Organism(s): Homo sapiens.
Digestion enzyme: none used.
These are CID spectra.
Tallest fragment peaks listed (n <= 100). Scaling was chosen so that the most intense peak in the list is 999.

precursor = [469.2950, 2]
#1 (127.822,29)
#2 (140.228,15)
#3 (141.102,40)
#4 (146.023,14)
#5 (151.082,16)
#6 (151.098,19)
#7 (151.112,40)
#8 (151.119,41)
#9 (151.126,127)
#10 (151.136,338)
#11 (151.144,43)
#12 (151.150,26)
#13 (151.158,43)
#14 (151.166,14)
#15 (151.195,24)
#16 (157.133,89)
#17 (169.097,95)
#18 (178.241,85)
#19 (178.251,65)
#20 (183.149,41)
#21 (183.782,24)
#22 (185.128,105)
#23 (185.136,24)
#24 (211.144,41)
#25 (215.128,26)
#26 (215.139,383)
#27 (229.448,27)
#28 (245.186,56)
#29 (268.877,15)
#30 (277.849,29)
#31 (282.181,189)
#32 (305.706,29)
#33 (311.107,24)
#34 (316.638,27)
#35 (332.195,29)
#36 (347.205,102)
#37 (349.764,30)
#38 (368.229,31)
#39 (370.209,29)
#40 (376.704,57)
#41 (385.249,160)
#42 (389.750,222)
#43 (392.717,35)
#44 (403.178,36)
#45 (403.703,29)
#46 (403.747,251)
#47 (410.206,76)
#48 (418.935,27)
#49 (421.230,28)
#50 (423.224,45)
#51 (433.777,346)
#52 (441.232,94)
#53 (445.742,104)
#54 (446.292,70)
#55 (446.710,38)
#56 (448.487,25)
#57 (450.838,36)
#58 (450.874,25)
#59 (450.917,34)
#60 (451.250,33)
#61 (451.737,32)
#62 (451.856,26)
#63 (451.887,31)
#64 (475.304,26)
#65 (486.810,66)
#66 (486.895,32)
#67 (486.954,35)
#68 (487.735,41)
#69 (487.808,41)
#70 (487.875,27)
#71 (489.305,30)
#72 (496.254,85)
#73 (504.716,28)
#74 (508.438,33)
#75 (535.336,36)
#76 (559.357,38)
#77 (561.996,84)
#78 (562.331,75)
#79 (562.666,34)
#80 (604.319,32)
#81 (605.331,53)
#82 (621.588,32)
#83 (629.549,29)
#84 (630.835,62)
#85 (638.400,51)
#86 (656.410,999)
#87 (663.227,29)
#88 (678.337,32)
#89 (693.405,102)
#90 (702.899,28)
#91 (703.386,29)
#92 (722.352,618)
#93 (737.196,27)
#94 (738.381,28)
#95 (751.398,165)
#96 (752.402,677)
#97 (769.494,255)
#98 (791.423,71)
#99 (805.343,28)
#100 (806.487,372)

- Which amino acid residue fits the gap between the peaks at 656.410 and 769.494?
  The gap amounts to 113.084; the matching residue is leucine or isoleucine (L/I) at residue mass 113.084.

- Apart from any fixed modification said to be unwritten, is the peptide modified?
  None to report.

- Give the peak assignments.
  {"y6": 656.410, "b8": 806.487, "y8++": 433.777, "y7": 769.494, "b8++": 403.747, "b3": 282.181, "y7++": 385.249, "b7++": 347.205, "b7": 693.405, "b2": 169.097, "y2": 245.186, "y6-H2O": 638.400, "a2": 141.102, "y5": 559.357, "b5": 535.336}

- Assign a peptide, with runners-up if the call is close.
  APLPRSALL
Confidence: secure, 99%

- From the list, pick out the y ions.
  y2, y5, y6, y7 and y8.

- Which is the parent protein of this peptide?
  tRNA-splicing endonuclease subunit Sen34 (TSEN34, Q9BSV6), residues 176 to 184.

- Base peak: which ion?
  The signal at m/z 656.410 is annotated y6: the last 6 residues (PRSALL), charge 1+.